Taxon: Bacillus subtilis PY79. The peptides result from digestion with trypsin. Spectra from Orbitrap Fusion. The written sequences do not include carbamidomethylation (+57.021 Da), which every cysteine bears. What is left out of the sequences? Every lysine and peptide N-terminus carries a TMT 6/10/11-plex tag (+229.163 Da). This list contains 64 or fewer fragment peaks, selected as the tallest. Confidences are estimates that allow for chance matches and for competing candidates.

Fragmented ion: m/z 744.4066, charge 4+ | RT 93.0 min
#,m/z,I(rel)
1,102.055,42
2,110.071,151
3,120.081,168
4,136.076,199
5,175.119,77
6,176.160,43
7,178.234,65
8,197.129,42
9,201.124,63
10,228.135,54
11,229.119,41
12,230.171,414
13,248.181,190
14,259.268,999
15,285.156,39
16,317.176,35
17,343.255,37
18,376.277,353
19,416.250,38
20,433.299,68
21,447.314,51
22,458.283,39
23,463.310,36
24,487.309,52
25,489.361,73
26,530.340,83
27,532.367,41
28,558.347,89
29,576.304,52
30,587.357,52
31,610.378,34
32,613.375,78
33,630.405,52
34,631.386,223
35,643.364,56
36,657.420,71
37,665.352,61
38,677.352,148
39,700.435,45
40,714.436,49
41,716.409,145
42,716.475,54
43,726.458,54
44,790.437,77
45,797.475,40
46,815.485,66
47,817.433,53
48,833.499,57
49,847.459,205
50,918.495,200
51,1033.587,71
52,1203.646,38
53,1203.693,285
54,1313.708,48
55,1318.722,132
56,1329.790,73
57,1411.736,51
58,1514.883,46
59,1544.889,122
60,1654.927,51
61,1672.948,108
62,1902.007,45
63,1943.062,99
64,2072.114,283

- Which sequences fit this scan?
  SVCTLGALGDVQILDGLGVEESKR
Certainty: probable, 90%
Not ruled out: -

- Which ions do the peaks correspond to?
  - 230.171: whole tag
- 1203.693: y9
- 847.459: b6
- 918.495: b7
- 677.352: b4
- 716.409: y11++
- 1318.722: y10
- 1544.889: y12
- 1672.948: y13
- 790.437: b5
- 175.119: y1
- 1033.587: y7
- 228.135: int GLG
- 576.304: b3
- 1654.927: y13-H2O
- 102.055: imm E

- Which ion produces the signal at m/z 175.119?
  The ion at m/z 175.119 is y1, corresponding to the last residue (R), charge 1+.